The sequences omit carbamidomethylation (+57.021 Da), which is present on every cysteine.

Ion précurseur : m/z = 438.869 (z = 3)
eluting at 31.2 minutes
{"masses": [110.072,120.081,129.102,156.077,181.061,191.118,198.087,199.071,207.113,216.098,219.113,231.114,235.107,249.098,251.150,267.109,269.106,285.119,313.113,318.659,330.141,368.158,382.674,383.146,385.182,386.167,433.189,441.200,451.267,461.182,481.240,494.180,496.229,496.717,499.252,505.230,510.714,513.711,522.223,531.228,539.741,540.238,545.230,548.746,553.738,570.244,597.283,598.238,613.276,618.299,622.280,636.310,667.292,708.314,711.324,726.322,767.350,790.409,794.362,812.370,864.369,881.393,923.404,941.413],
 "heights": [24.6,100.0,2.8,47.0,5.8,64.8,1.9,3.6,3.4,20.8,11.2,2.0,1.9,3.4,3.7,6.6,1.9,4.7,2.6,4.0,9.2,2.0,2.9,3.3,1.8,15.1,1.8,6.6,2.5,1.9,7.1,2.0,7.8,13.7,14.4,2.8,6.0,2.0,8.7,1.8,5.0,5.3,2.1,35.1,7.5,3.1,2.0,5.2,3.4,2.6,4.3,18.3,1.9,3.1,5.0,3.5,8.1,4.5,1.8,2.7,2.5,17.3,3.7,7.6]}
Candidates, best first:
#1 AFSQNMHLTEH, almost certain
Molecular formula: C56H83N17O18S
Bond coverage: 10 of 10
Taxon: Homo sapiens
Neutral mass: 1313.585 Da
Fragment ions:
- immonium H, 110.072
- immonium F, 120.081
- y1, 156.077
- a2, 191.118
- int SQ-H2O, 198.087
- int FS-CO, 207.113
- int SQ, 216.098
- b2, 219.113
- int FS, 235.107
- int HL, 251.150
- y2-H2O, 267.109
- int MH, 269.106
- y2, 285.119
- y5++, 318.659
- int SQN, 330.141
- y3-H2O, 368.158
- y3, 386.167
- prec-NH3+++, 433.189
- y7++, 441.200
- int SQNM, 461.182
- y4-H2O, 481.240
- y8-H2O++, 496.229
- y8-NH3++, 496.717
- y4, 499.252
- y8++, 505.230
- y9-H2O++, 539.741
- y9-NH3++, 540.238
- y9++, 548.746
- y10-H2O++, 613.276
- y5-H2O, 618.299
- y10++, 622.280
- y5, 636.310
- y6, 767.350
- y7-NH3, 864.369
- y7, 881.393

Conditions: The sample is from Homo sapiens. The peptide ions were fragmented by HCD.